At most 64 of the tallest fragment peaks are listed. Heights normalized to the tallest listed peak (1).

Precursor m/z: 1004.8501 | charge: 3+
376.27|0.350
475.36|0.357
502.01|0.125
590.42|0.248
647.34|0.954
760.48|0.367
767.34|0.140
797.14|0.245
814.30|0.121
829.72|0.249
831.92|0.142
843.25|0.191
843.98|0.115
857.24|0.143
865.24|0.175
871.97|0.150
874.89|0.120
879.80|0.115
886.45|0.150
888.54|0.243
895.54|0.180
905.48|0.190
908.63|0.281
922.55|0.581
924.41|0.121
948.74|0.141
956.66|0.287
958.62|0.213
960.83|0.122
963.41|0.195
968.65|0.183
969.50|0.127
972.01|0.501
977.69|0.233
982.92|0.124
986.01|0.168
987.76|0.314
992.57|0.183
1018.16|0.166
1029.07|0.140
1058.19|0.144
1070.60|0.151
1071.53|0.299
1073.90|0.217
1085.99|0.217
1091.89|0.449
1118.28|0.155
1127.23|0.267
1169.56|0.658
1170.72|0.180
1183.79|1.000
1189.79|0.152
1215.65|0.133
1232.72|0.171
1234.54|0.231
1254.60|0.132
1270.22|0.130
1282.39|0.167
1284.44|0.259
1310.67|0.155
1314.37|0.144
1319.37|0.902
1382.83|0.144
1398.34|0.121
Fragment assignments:
376.27: y1
475.36: y2
590.42: y3
647.34: y4
760.48: y5
829.72: y13²⁺
865.24: y14²⁺
888.54: y6
922.55: y15²⁺
972.01: y16²⁺
1029.07: y17²⁺
1070.60: b10
1118.28: b21-H2O²⁺
1127.23: b21²⁺
1169.56: b11
1170.72: b11 isotope
1183.79: b22²⁺
1319.37: b25²⁺
Best match: EEAVAEDVLNVDAWQDGAVLQIGDVK[+229.1629] (90%)
Modified residues: a TMT 6/10/11-plex tag on K26
Monoisotopic mass: 3011.5291 Da
Error: -0.2 ppm
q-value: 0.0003
Protein: 2',5'-phosphodiesterase 12 (PDE12, Q6L8Q7)
Residues: 129-154
Protein's organism: Homo sapiens

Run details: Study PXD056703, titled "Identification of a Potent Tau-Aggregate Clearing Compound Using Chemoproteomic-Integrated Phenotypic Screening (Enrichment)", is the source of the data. The specimen is from Homo sapiens. The sample: strain: SH-SY5Y; material: cell lysate; extract: streptavidin enrichment of probe-labelled proteins. Digestion of the proteins employed trypsin. Instrument: Orbitrap Fusion Lumos (fragmentation by CID). MS2 resolution: low (0.5 m/z tolerance).